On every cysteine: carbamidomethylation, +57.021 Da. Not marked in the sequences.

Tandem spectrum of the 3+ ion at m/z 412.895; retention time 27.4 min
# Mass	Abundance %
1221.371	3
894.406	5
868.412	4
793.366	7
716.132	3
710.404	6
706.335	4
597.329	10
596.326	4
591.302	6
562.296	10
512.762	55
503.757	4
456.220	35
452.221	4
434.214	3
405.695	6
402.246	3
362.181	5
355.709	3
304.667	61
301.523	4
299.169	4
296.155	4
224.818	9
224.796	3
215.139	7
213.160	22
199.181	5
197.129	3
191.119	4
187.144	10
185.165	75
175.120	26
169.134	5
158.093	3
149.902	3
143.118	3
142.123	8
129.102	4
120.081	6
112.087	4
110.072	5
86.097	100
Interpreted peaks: {"y1": 175.120, "y5 2+": 304.667, "y6 2+": 362.181, "y7 2+": 405.695, "y8 2+": 456.220, "y9 2+": 512.762, "y10 2+": 562.296, "b2": 213.160, "y1-NH3": 158.093, "y5-NH3": 591.302, "y5-NH3 2+": 296.155, "y8-NH3": 894.406, "y9-H2O 2+": 503.757, "a2": 185.165, "int IT-CO": 187.144, "int IT-H2O": 197.129, "int IT": 215.139, "int GGYR": 434.214, "imm. L/I": 86.097, "imm. R-NH3": 112.087}
Best candidate: LVITSDGGYRR
Estimated probability: 99%
PTMs: none | Monoisotopic mass: 1235.6622 Da | Intensity explained: 80% | Source protein: Acetyl-coenzyme A synthetase (acs, A0ABY6I953) | Protein positions: 184-194 | Taxon: Streptomyces peucetius | Observed mass: 1235.663 Da

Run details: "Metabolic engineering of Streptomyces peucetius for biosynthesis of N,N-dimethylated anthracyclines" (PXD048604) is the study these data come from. Derived from Streptomyces peucetius subsp. caesius. Proteins were cut into peptides with trypsin. Setup: Q Exactive HF, HCD.